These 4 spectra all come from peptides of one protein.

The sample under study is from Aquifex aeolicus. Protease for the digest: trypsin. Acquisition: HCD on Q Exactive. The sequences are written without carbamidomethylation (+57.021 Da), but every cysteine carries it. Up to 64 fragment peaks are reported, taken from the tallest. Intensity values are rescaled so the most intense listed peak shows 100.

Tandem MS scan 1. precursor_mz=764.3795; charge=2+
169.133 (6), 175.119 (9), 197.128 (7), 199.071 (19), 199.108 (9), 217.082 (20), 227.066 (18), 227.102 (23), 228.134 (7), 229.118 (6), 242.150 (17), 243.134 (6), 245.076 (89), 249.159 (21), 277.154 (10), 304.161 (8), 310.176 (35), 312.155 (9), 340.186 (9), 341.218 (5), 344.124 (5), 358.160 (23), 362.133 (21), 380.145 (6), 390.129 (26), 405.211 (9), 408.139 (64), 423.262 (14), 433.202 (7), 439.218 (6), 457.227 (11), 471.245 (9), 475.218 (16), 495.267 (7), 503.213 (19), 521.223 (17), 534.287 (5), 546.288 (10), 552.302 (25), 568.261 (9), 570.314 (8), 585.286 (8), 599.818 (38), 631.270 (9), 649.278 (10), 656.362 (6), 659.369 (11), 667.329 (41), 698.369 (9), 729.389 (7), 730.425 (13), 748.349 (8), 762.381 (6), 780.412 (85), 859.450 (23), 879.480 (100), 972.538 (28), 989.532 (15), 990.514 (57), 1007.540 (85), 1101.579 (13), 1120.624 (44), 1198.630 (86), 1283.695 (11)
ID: EDYLQVLDELYK, 0.99
Peak annotations:
879.480 y7+
245.076 b2+
780.412 y6+
1007.540 y8+
408.139 b3+
990.514 y8-NH3+
1120.624 y9+
667.329 y5+
310.176 y2+
390.129 b3-H2O+
552.302 y4+
358.160 int(LDE)
249.159 int(YL-CO)
217.082 a2+
503.213 b4-H2O+
227.066 b2-H2O+
521.223 b4+
242.150 int(LQ)
989.532 y8-H2O+
423.262 y3+
1283.695 y10+
457.227 int(VLDE)
277.154 int(YL)
649.278 b5+
631.270 b5-H2O+
471.245 int(LDEL)
405.211 int(YLQ)
748.349 b6+
495.267 y8-H2O++
228.134 int(QV)
380.145 a3+
243.134 int(EL)
229.118 int(LD)
341.218 int(LQV)
534.287 y4-H2O+

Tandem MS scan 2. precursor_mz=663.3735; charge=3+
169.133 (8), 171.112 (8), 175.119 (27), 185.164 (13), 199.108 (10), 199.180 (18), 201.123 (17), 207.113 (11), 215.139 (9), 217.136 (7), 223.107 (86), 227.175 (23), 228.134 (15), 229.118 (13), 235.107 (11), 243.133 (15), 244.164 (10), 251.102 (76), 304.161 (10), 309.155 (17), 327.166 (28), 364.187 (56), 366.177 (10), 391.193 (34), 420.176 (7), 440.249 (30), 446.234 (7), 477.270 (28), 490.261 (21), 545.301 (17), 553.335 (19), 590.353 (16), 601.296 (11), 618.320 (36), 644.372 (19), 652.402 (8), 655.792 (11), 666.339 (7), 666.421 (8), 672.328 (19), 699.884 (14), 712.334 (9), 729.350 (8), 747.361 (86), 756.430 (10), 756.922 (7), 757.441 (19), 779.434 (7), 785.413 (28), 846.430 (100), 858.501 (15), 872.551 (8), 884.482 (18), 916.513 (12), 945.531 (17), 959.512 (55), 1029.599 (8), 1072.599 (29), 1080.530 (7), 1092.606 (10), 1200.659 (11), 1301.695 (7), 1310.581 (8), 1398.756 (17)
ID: SYIILPTQLLVEQVSER, 0.99
Peak annotations:
846.430 y7+
747.361 y6+
223.107 a2+
251.102 b2+
364.187 b3+
959.512 y8+
618.320 y5+
391.193 y3+
440.249 int(LPTQ)
1072.599 y9+
327.166 int(PTQ)
477.270 b4+
175.119 y1+
227.175 int(II)
490.261 y4+
553.335 int(PTQLL)
199.180 int(II-CO)
309.155 int(PTQ-H2O)
1398.756 y12+
201.123 int(VE-CO)
590.353 b5+
228.134 int(QV)
699.884 y12++
229.118 int(VE)
916.513 b8+
1200.659 y10+
601.296 y5-NH3+
304.161 y2+
199.108 int(PT)
756.430 y13++
652.402 int(PTQLLV)
171.112 int(PT-CO)
729.350 y6-H2O+
1029.599 b9+
1301.695 y11+

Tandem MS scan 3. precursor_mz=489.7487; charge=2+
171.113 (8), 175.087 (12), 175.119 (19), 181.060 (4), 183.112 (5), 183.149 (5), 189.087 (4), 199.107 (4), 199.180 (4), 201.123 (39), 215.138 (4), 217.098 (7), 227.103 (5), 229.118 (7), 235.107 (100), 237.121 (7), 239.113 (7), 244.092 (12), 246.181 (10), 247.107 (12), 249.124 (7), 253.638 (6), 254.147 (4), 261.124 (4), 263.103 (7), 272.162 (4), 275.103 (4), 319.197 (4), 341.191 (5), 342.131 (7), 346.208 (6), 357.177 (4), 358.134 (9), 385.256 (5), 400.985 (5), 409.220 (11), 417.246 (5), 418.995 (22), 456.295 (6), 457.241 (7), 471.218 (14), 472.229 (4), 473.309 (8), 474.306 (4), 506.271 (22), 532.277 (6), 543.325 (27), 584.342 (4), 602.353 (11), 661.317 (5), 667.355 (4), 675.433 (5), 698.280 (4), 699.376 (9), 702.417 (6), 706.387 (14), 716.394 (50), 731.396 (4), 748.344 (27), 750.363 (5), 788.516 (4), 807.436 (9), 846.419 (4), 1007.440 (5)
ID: DFNENLVK, 0.98
Peak annotations:
235.107 a2+
716.394 y6+
471.218 int(NENL)
602.353 y5+
246.181 y2+
358.134 int(NEN)
473.309 y4+
263.103 b2+
357.177 int(ENL)
584.342 y5-H2O+
Probable second peptide in the scan: GLTYSAPLR (2+), giving b2+ 171.113, y1+ 175.119, b3+ 272.162, y3+ 385.256, y4+ 456.295, y5+ 543.325, y6+ 706.387, y7+ 807.436

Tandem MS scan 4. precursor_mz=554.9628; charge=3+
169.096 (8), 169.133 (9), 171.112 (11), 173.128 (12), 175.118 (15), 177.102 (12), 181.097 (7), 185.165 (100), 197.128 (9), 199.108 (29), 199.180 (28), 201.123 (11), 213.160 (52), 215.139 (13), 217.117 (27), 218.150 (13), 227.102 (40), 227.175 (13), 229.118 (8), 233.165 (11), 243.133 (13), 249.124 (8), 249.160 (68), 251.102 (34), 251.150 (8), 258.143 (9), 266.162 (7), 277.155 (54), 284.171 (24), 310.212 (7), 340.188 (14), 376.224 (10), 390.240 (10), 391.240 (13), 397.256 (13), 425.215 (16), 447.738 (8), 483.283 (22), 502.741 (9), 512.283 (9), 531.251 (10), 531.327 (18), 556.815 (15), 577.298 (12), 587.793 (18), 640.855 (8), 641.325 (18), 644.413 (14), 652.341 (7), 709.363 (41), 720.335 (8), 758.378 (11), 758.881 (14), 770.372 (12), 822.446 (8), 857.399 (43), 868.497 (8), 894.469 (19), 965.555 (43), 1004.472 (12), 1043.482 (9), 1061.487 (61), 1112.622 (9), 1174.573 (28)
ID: VLYLLGFSEEDIHK, 0.99
Peak annotations:
185.165 a2+
1061.487 y9+
213.160 b2+
857.399 y7+
1174.573 y10+
284.171 y2+
641.325 y5+
587.793 y10++
758.881 b13++
397.256 y3+
770.372 y6+
1004.472 y8+
531.251 y9++
376.224 b3+
390.240 int(LYL)
502.741 y8++
512.283 y4+
1043.482 y9-H2O+
266.162 y2-H2O+

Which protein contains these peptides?
Reverse gyrase 1 (rgy1, O67037).

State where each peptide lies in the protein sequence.
SYIILPTQLLVEQVSER (120-136), VLYLLGFSEEDIHK (212-225), DFNENLVK (742-749), EDYLQVLDELYK (1125-1136).

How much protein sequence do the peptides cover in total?
4% (51 of 1146 residues).